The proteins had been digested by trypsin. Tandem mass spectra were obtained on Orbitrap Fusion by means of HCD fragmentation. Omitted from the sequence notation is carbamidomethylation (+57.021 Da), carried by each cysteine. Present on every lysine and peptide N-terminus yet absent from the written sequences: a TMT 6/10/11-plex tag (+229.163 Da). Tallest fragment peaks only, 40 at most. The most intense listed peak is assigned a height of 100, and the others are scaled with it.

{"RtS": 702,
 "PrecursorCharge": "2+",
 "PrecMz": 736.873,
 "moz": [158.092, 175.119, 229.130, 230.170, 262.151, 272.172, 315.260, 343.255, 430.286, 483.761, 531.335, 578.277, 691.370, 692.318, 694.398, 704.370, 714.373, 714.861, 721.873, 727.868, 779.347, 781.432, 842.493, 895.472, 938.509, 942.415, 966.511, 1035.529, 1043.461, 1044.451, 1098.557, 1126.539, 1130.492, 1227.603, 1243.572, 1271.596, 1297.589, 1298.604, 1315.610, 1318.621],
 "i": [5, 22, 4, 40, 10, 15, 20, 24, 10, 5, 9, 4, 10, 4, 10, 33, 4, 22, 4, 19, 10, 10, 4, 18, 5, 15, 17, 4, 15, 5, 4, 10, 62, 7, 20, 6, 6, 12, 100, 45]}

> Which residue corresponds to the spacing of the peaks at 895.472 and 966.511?
The peaks are 71.039 apart, matching alanine (A) with residue mass 71.037.

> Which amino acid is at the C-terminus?
Arginine, R.

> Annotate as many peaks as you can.
y1	175.119
y5	578.277
y6	692.318
y7	779.347
y8	942.415
y9	1043.461
y10	1130.492
b1	343.255
b2	430.286
b3	531.335
b4	694.398
b5	781.432
b6	895.472
b7	966.511
b8	1126.539
b9	1227.603
y1-NH3	158.092
y2-NH3	229.130
a1	315.260
prec-H2O++	727.868
whole tag	230.170

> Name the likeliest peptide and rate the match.
* LSTYSNACTAR 99%

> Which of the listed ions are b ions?
b1, b2, b3, b4, b5, b6, b7, b8 and b9.

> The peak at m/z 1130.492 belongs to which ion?
m/z 1130.492: y10, the last 10 residues (STYSNACTAR), charge 1+.

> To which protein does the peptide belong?
Kazal-like domain-containing protein (CHLRE_17g731800v5, A0A2K3CR10), residues 255 to 265.